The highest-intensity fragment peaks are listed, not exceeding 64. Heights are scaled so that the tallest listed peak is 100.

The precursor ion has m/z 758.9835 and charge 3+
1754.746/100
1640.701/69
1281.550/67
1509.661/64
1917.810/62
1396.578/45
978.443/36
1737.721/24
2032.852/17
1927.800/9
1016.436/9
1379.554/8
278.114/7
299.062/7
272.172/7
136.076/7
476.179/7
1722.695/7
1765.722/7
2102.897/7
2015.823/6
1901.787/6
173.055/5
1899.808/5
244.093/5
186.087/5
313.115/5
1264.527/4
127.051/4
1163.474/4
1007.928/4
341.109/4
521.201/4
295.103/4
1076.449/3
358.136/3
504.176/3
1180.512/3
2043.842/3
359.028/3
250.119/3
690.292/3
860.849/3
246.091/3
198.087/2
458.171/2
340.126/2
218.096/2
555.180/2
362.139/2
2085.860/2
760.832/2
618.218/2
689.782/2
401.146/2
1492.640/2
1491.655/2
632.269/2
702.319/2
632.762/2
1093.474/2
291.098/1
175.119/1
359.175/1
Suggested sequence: GDANYNMLDTSDVC(+57.02)C(+57.02)MRPR
Conf.: 99%
Calculated mass: 2273.9286 Da
Intensity explained: 85%
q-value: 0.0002
Protein: Pyrimidodiazepine synthase-like (LOC113501099, A0A7E5WB72)
Protein positions: 232-250
Species: Trichoplusia ni
Assigned peaks: 175.119: y1+, 272.172: y2+, 978.443: y7+, 1093.474: y8+, 1180.512: y9+, 1281.550: y10+, 1509.661: y12+, 1640.701: y13+, 1754.746: y14+, 1917.810: y15+, 1016.436: y16++, 2102.897: y17+, 173.055: b2+, 244.093: b3+, 358.136: b4+, 521.201: b5+, 1396.578: b13+, 702.319: y5-NH3+, 1076.449: y8-NH3+, 1163.474: y9-NH3+, 1264.527: y10-NH3+, 632.269: y10-H2O++, 632.762: y10-NH3++, 689.782: y11-H2O++, 1491.655: y12-H2O+, 1492.640: y12-NH3+, 1737.721: y14-NH3+, 1899.808: y15-H2O+, 1007.928: y16-NH3++, 2085.860: y17-NH3+, 340.126: b4-H2O+, 341.109: b4-NH3+, 504.176: b5-NH3+, 618.218: b6-NH3+, 1379.554: b13-NH3+, 186.087: int AN, 218.096: int NM-CO, 246.091: int NM, 250.119: int NY-CO, 278.114: int NY, 359.175: int NML, 136.076: immonium Y

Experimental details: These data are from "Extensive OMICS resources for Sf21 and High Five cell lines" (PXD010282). Organisms in this study: Spodoptera frugiperda and Trichoplusia ni. Sample conditions: strain: High Five; material: cells; extract: tryptic peptides, high pH reversed-phase prefractionated; method: MaxQuant Andromeda peak list, HCD FTMS. Protease: trypsin. Note that fragments of known charge are reported as if singly charged.